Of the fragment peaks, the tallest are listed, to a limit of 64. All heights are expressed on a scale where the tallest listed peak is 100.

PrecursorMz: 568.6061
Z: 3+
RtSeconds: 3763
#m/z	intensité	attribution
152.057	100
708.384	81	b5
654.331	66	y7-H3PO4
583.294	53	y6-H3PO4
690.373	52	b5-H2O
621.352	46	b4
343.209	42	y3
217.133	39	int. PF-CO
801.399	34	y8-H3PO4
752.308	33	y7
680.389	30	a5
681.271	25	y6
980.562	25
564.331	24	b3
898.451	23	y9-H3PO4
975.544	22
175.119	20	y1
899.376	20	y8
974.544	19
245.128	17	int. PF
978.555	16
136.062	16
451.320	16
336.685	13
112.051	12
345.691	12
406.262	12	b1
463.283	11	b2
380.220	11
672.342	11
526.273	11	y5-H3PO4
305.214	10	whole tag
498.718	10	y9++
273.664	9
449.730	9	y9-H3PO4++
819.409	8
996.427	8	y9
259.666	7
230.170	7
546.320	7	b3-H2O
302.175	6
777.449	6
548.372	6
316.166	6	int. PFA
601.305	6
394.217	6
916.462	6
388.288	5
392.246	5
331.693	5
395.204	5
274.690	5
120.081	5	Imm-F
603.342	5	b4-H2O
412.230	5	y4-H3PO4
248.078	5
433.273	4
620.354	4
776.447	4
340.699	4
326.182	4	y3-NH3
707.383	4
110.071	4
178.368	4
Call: (tmtpro)-TGTGSPFAGNS(ph)PAR
Probability: 99%
Mods: a TMTpro tag on the N-terminus and phosphorylation on S11 | Precursor error: -2.1 ppm | Explained intensity: 64% | Species: Mus musculus | Observed mass: 1702.796 Da

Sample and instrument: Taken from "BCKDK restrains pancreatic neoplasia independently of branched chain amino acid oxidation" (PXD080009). The sample is from Mus musculus. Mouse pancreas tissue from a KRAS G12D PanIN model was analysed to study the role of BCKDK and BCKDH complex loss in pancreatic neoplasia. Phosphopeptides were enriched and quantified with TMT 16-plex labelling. Sample details: material: pancreas tissue; extract: phosphopeptide enrichment (Fe-NTA). Enzyme used for proteolysis: trypsin. For these measurements the instrument was Orbitrap Fusion Lumos and fragmentation was done by HCD.